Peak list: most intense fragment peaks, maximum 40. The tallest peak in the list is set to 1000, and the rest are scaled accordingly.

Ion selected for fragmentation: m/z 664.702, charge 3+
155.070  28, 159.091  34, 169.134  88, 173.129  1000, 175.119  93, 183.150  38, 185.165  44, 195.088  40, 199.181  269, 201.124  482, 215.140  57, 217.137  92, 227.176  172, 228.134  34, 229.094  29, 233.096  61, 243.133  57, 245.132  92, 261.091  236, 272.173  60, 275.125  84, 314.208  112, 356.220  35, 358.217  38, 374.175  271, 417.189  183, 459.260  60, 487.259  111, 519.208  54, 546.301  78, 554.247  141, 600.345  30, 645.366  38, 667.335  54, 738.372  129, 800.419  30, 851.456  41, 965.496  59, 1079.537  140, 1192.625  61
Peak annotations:
- a2, 173.129
- internal-HG, 195.088
- internal-II-CO, 199.181
- b2, 201.124
- internal-EL-CO, 215.140
- internal-IM-CO, 217.137
- internal-II, 227.176
- internal-IN, 228.134
- internal-NN, 229.094
- internal-ME-CO, 233.096
- internal-EL, 243.133
- internal-IM, 245.132
- internal-ME, 261.091
- internal-HH, 275.125
- b3, 314.208
- internal-ELI, 356.220
- internal-IIM, 358.217
- internal-IME, 374.175
- y4, 417.189
- internal-IIME, 487.259
- y5, 554.247
- y6, 667.335
- y7, 738.372
- y8, 851.456
- y9, 965.496
- y10, 1079.537
- y11, 1192.625
Putative peptide: TVIIMELINNIALHHGGF (confident)
Molecular formula: C91H146N24O24S
Monoisotopic mass: 1991.0663 Da
Matched intensity: 86%
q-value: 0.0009
Measured neutral mass: 1991.084 Da

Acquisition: Sampled organism(s): Nitrospira moscoviensis. Experimental condition: strain: M-1; genome: NZ_CP011801.1; material: cells; medium: NOB mineral salts medium with nitrite; setting: membrane bioreactor, steady state; extract: membrane protein fraction (DDM solubilised). Proteolytic enzyme: trypsin. The instrument in this experiment was Q Exactive.